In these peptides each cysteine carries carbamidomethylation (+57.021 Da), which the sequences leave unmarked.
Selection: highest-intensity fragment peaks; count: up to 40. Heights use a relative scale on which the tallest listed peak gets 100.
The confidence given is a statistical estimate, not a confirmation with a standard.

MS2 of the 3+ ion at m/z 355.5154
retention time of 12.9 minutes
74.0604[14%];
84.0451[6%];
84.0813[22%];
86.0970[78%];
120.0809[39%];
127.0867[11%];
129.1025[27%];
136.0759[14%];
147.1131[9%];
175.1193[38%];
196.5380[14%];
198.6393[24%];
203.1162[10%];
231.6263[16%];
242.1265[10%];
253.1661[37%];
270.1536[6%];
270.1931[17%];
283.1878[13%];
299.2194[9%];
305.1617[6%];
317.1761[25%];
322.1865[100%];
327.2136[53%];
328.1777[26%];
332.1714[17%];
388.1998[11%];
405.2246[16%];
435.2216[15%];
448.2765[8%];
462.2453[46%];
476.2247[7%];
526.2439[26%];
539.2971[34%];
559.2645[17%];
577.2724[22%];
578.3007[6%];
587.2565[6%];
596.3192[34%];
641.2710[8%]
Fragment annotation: 175.1193 = y1+, 322.1865 = y2+, 526.2439 = y4+, 641.2710 = y5+, 476.2247 = y8++, 270.1931 = b2+, 327.2136 = b3+, 539.2971 = b5+, 270.1536 = b5++, 596.3192 = b6+, 305.1617 = y2-NH3+, 405.2246 = y3-CH4SO+, 462.2453 = y4-CH4SO+, 577.2724 = y5-CH4SO+, 253.1661 = b2-NH3+, 127.0867 = b2-NH3++, 578.3007 = b6-H2O+, 299.2194 = a3+, 86.0970 = L/I immonium, 120.0809 = F immonium
Assignment: LRGPDGM(ox)FR
Chance of being right: 99%
Theoretical neutral mass: 1063.5233 Da | Bond coverage: 8 of 8 | Organism: Sordaria macrospora | Observed mass: 1063.524 Da | Order not fixed by the main ion series: none

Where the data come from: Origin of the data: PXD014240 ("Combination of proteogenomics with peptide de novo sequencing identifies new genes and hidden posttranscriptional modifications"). Sample from Sordaria macrospora. Sample conditions: strain: R19027 (wild type); genotype: wild type; genome: PRJNA391581; material: mycelium; time: 7 days; medium: BMM liquid medium; method: trypsin digestion, pH 8. Proteins were proteolysed with trypsin.